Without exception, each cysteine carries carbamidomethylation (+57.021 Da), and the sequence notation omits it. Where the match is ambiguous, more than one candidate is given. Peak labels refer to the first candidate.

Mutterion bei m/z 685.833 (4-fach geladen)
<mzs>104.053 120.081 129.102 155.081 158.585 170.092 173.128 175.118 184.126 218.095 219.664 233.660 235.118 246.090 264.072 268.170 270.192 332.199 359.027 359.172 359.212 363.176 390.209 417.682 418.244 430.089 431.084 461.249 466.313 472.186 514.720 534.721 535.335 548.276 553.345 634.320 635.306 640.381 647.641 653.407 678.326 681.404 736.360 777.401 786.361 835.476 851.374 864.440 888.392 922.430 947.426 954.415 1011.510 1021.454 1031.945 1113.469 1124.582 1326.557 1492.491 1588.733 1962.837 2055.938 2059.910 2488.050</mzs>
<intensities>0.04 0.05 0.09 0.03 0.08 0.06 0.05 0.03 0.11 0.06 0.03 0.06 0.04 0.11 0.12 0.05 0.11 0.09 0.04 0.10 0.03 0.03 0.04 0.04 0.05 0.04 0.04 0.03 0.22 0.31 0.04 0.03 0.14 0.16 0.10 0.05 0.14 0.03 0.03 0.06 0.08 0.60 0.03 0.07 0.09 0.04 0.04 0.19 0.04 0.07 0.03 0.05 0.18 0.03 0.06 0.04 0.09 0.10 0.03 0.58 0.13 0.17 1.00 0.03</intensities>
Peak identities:
  104.053 immonium M
  120.081 immonium F
  155.081 PG internal
  175.118 y1
  184.126 b3 2+
  233.660 b4 2+
  235.118 PH internal
  268.170 b5-H2O 2+
  270.192 b2
  332.199 b6-H2O 2+
  363.176 PHQ internal
  390.209 y3
  417.682 y8-NH3 2+
  418.244 b8 2+
  461.249 y4
  466.313 b4
  472.186 PGMAD internal
  535.335 b5-H2O
  548.276 y5
  553.345 b5
  635.306 y6
  653.407 a6
  681.404 b6
  736.360 y7
  786.361 y14-NH3 2+
  835.476 b8
  1021.454 y19-H2O 2+
  1113.469 y10
  1588.733 y14
  2059.910 y19
Sequences that fit:
  RIPVSQPGMADPHQLFDDTSSAQSR, probability 99%
Elemental formula: C115H182N36O40S | Calculated monoisotopic mass: 2739.3035 Da | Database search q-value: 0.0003 | From protein: Protein YIF1B (YIF1B, Q5BJH7) | Protein positions: 24-48 | Taxon: Homo sapiens

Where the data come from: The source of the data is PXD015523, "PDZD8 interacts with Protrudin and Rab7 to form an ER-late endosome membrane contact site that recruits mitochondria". The sample material stems from Homo sapiens. Experimental condition: strain: HCT116; material: cells; treatment: DSP crosslinking; extract: immunoprecipitation, on-bead tryptic digest. Digestion of the proteins employed trypsin. Mass spectrometer used: Q Exactive Plus. Fragment m/z values are singly charged equivalents where a charge could be assigned, and as recorded otherwise.